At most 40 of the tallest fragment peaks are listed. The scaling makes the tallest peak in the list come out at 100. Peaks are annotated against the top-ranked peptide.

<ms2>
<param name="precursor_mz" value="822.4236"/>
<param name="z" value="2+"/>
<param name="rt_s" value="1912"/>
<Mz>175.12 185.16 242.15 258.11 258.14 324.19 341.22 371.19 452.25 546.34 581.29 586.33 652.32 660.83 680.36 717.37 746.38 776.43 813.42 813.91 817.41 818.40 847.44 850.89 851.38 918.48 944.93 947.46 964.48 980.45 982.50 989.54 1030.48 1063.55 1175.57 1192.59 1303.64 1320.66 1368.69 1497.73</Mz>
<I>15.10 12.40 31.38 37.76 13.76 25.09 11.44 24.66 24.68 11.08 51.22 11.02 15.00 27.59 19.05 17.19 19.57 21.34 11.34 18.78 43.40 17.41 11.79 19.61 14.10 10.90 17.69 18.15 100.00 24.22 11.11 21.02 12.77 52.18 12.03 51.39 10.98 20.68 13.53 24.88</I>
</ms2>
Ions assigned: internal-IQ at 242.15, internal-QE at 258.11, y2-H2O at 258.14, b3 at 324.19, internal-VIQ at 341.22, internal-IQE at 371.19, b4 at 452.25, b5 at 581.29, y11-NH3^2 at 652.32, y11^2 at 660.83, b6 at 680.36, y12^2 at 717.37, y6 at 746.38, precursor-H2O^2 at 813.42, precursor-NH3^2 at 813.91, y7 at 817.41, y8-NH3 at 947.46, y8 at 964.48, y9 at 1063.55, y10-NH3 at 1175.57, y10 at 1192.59, y11 at 1320.66, b12 at 1368.69, b13 at 1497.73
Match: [Gln->pyro-Glu]-QVIQEVFANREAEK
Assignment confidence: confident
PTMs: cyclisation to pyroglutamate on the N-terminus | Chemical formula: C72H114N20O24 | Theoretical neutral mass: 1642.8315 Da | Explained intensity: 74% | Observed mass: 1642.833 Da

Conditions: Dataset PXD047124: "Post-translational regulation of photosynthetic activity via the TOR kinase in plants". The sample was sourced from Nicotiana benthamiana. Sample details: material: leaf; treatment: vehicle (DMSO). Protease: trypsin. Instrument: Q Exactive (fragmentation by HCD).